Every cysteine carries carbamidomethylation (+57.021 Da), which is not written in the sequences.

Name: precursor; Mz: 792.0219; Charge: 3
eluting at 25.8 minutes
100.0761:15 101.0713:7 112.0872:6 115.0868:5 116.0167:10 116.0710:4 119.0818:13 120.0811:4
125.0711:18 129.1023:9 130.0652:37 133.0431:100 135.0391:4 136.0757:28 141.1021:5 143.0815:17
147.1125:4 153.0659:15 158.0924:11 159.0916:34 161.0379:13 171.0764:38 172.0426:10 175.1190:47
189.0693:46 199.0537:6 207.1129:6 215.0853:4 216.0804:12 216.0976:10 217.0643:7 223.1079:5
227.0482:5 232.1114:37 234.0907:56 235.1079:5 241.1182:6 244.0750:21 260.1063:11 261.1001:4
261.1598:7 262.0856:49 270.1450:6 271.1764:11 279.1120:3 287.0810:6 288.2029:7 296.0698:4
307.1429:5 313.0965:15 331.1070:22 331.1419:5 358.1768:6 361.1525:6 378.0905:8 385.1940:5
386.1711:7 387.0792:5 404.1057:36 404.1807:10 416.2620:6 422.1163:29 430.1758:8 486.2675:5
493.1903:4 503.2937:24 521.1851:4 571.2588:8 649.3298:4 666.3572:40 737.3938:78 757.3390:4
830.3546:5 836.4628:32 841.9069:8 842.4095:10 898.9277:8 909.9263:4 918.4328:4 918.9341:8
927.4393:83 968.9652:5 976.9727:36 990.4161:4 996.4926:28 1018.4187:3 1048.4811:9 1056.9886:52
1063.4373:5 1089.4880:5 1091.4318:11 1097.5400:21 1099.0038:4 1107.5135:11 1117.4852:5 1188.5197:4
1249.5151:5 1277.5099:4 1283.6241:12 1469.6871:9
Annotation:
y1+ +R	175.1190
y2+ +L	288.2029
y3+ +Q	416.2620
y4+ +S	503.2937
y5+ +Y	666.3572
y6+ +A	737.3938
y7+ +V	836.4628
y8+ +C	996.4926
y9+ +T	1097.5400
y10+ +W	1283.6241
y12+ +GE	1469.6871
y14++ +GR	841.9069
y15++ +N	898.9277
y16++ +G	927.4393
y17++ +V	976.9727
y18++ +C	1056.9886
y19++ +T	1107.5135
b2+ +CT	262.0856
b3+ +C	422.1163
b4+ +V	521.1851
b10+	1091.4318
b11+ +W	1277.5099
y1-NH3+	158.0924
y2-NH3+	271.1764
y4-NH3+	486.2675
y5-NH3+	649.3298
y16-H2O++	918.4328
y16-NH3++	918.9341
y18-NH3++	1048.4811
y19-NH3++	1099.0038
b2-H2O+	244.0750
b3-H2O+	404.1057
a1+	133.0431
a2+	234.0907
a4+	493.1903
a10+	1063.4373
a11+	1249.5151
int(AY-CO)	207.1129
int(SQ)	216.0976
int(CV-CO)	232.1114
int(AY)	235.1079
int(CV)	260.1063
int(CVA)	331.1419
int(TCV)	361.1525
int(GNGR)	385.1940
Imm-Q	101.0713
Imm-R-NH3	112.0872
Imm-Y	136.0757
Imm-W	159.0916
y14++ iso1	842.4095
Top hit: CTCVGNGRGEWTCVAYSQLR
ID confidence: confident
Mods: only the fixed ones
Formula: C97H152N32O32S3
Monoisotopic mass: 2373.0413 Da
Share of listed intensity explained: 69%
Bond coverage: 17 of 19
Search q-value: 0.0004
Organism: Equus caballus

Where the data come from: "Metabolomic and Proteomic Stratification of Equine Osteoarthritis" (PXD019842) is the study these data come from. Sample from Equus caballus. Sample details: material: synovial fluid; extract: ProteoMiner depleted. Proteolysis: trypsin. Measured on Q Exactive.